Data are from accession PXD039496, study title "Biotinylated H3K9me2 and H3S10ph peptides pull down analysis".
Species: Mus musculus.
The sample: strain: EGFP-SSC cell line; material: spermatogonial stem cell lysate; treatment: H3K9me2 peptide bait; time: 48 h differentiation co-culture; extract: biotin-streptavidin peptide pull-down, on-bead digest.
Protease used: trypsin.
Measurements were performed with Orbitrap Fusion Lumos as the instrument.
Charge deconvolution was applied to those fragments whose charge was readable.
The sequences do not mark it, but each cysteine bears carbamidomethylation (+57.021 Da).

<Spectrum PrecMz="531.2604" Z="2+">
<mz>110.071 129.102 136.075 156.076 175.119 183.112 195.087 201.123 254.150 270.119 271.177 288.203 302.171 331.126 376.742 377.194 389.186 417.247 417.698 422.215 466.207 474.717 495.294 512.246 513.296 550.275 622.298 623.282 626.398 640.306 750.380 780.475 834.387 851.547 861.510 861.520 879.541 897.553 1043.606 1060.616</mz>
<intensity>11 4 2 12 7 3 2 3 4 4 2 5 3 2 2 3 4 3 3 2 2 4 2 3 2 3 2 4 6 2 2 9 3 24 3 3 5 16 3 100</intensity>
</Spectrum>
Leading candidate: LNGHQLENH (confidence 99%)
Mass error: +1.2 ppm
Matched intensity: 21%
Bond coverage: 7 of 8
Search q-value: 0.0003
Protein: Insulin-like growth factor 2 mRNA-binding protein 1 (Igf2bp1, O88477)
Location: 139-147
Marked peaks: 110.071: Imm-H, 156.076: y1, 270.119: y2, 389.186: y6++, 417.698: y7++, 422.215: b4, 466.207: y8-NH3++, 474.717: y8++, 512.246: y4, 550.275: b5, 622.298: y5-H2O, 623.282: y5-NH3, 640.306: y5, 834.387: y7